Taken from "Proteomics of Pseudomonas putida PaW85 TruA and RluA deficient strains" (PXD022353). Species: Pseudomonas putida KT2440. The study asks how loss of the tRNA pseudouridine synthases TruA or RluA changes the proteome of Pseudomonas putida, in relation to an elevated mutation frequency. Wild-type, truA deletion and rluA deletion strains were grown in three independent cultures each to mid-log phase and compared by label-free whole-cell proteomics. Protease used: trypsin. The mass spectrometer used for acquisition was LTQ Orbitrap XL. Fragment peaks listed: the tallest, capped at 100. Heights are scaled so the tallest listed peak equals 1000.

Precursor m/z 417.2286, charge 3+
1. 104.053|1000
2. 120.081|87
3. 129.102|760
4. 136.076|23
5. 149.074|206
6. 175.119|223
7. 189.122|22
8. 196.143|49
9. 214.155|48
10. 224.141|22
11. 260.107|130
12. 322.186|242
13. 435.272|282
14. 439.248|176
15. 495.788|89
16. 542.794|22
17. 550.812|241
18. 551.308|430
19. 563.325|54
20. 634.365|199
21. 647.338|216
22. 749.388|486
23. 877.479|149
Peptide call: MQLKDAQLFR
Chance of being right: 99%
Modified residues: none
Chemical formula: C55H92N16O15S
Calculated monoisotopic mass: 1248.6649 Da
Precursor mass error: -0.7 ppm
Measured neutral mass: 1248.664 Da
Order not fixed by the main ion series: M1-Q2
Identified fragments:
imm(M)	104.05
y6	749.39
y9-NH3^2+	551.31
y3	435.27
y2	322.19
y9-H2O^2+	550.81
y1	175.12
y5	634.37
y7^2+	439.25
y7	877.48
b2	260.11
y8^2+	495.79
imm(F)	120.08
y4	563.33